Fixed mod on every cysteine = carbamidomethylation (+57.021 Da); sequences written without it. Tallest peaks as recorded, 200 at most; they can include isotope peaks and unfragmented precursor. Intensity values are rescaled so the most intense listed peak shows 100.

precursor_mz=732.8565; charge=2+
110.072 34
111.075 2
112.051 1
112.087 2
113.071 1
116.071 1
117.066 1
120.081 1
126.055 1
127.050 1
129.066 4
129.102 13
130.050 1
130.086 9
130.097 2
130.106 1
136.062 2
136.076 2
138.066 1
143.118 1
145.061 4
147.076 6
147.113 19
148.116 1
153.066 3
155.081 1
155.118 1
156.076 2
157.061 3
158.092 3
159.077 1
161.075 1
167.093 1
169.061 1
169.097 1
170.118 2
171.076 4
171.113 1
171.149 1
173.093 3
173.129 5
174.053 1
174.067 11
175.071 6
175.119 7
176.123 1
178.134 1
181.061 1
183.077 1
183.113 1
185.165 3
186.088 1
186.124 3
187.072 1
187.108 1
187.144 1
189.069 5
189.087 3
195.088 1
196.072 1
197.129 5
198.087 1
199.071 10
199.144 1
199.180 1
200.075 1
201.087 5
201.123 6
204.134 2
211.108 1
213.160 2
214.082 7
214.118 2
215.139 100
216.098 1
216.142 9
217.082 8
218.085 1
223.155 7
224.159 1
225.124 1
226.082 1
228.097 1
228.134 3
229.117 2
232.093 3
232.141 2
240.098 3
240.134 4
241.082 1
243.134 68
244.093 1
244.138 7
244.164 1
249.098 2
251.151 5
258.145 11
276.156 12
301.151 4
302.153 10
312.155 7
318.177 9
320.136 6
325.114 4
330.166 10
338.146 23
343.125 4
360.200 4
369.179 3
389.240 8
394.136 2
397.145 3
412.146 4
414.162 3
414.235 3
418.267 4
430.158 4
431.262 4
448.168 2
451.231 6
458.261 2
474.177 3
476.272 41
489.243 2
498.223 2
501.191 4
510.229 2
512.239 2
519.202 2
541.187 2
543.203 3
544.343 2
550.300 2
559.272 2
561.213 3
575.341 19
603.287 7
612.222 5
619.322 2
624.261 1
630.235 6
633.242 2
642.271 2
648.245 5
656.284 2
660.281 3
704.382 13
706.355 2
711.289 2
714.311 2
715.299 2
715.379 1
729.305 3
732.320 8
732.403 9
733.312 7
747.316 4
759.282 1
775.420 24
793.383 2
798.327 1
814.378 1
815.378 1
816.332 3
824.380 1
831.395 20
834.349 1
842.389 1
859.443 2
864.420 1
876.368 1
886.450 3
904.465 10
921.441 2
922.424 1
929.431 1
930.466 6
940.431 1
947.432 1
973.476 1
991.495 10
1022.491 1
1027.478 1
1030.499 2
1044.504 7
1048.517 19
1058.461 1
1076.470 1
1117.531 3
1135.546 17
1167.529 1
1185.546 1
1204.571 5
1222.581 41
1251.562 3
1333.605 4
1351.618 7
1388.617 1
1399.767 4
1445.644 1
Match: IESSGSEAEVSLEK
Match confidence: near certain
Next best: none found
Modified residues: none; Theoretical neutral mass: 1463.6991 Da; Matched intensity: 57%; Backbone bonds with an ion: 13 of 13; Neutral mass: 1463.698 Da; Order not fixed by the main ion series: none
Matched peaks: y1 147.113 | y2 276.156 | y3 389.240 | y4 476.272 | y5 575.341 | y6 704.382 | y7 775.420 | y8 904.465 | y9 991.495 | y10 1048.517 | y11 1135.546 | y12 1222.581 | y13 1351.618 | b2 243.134 | b3 330.166 | b11 1076.470 | y1-H2O 129.102 | y1-NH3 130.086 | y2-H2O 258.145 | y4-H2O 458.261 | y8-H2O 886.450 | y9-H2O 973.476 | y10-H2O 1030.499 | y11-H2O 1117.531 | y11-H2O 2+ 559.272 | y12-H2O 1204.571 | y13-H2O 1333.605 | b2-H2O 225.124 | b3-H2O 312.155 | b11-H2O 1058.461 | a2 215.139 | internal SG-CO 117.066 | internal SG-H2O 127.050 | internal SG 145.061 | internal SS-CO 147.076 | internal SS-H2O 157.061 | internal VS-H2O 169.097 | internal EA-CO 173.093 | internal SL-CO 173.129 | internal SS 175.071 | internal EA-H2O 183.077 | internal SL-H2O 183.113 | internal VS 187.108 | internal ES-CO 189.087 | internal ES-H2O 199.071 | internal EA 201.087 | internal SL 201.123 | internal EV-H2O 211.108 | internal SSG-H2O 214.082 | internal ES 217.082 | internal EV 229.117 | internal SSG 232.093 | y1 iso1 148.116 | internal ES-H2O iso1 200.075 | a2 iso1 216.142 | internal ES iso1 218.085 | b2 iso1 244.138

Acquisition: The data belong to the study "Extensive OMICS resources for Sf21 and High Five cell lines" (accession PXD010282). Organisms in this study: Spodoptera frugiperda and Trichoplusia ni. Conditions of this sample: strain: Sf21; material: cells; extract: tryptic peptides, high pH reversed-phase prefractionated; method: MaxQuant Andromeda peak list, HCD FTMS. The digest was prepared with trypsin. The software merged each recognised isotope cluster into one peak at charge 1.